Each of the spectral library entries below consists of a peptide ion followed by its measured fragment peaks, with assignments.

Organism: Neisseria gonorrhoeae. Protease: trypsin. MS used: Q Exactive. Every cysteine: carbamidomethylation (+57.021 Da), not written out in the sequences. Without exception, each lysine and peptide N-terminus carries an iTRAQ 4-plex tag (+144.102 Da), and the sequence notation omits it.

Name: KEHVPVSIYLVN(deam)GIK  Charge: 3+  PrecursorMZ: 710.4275
(110.070 10) "Imm-H"
(120.081 5)
(136.076 13) "Imm-Y"
(145.109 23) "whole tag"
(163.119 4)
(169.133 13) "int. VP-CO"
(173.129 4) "int. SI-CO"
(175.119 11)
(185.165 4)
(197.128 9) "int. VP"
(201.123 5) "int. SI"
(216.182 4)
(229.208 39)
(230.199 3)
(231.215 44)
(233.221 54)
(244.178 5)
(245.126 4)
(249.159 6) "int. IY-CO"
(260.137 4)
(266.150 15) "int. PVS-H2O"
(277.155 5) "int. IY"
(284.160 13) "int. PVS"
(289.211 4)
(291.215 63) "y1"
(315.177 4)
(330.189 4)
(379.236 4)
(388.193 11)
(388.269 16)
(404.300 13) "y2"
(410.248 3)
(414.245 7)
(417.306 3) "b1"
(419.230 7)
(432.259 7)
(443.269 5)
(447.229 4)
(455.356 5)
(461.320 65) "y3"
(473.285 9)
(501.279 17)
(504.253 29)
(527.333 7)
(542.339 4)
(545.343 3)
(546.351 14) "b2"
(560.312 6) "int. PVSIY"
(570.302 10)
(575.862 6)
(576.348 36) "y4"
(588.311 10)
(590.273 6)
(602.309 3)
(603.320 29)
(655.416 41) "a3"
(657.397 6)
(661.299 5)
(671.380 5)
(671.902 5)
(675.414 31) "y5"
(681.403 8)
(683.408 93) "b3"
(716.405 29)
(727.407 3)
(743.057 3)
(743.205 5)
(754.483 47) "a4"
(767.355 6)
(780.472 4)
(782.477 100) "b4"
(788.502 20) "y6"
(829.487 24)
(861.405 45)
(866.416 5)
(879.530 12) "b5"
(880.445 7)
(928.559 7)
(951.566 21) "y7"
(974.490 12)
(978.595 19) "b6"
(979.526 6)
(1036.526 5)
(1043.573 4)
(1047.615 56) "b7-H2O"
(1063.626 5)
(1065.628 31) "b7"
(1089.525 3)
(1151.680 9) "y9"
(1158.617 8)
(1160.704 24) "b8-H2O"
(1163.641 4)
(1178.719 15) "b8"
(1204.547 19)
(1277.682 13)
(1303.612 7)
(1347.791 7) "y11"
(1420.807 9)
(1983.010 9)
(2126.132 13)
Confidence in the match: high, 99%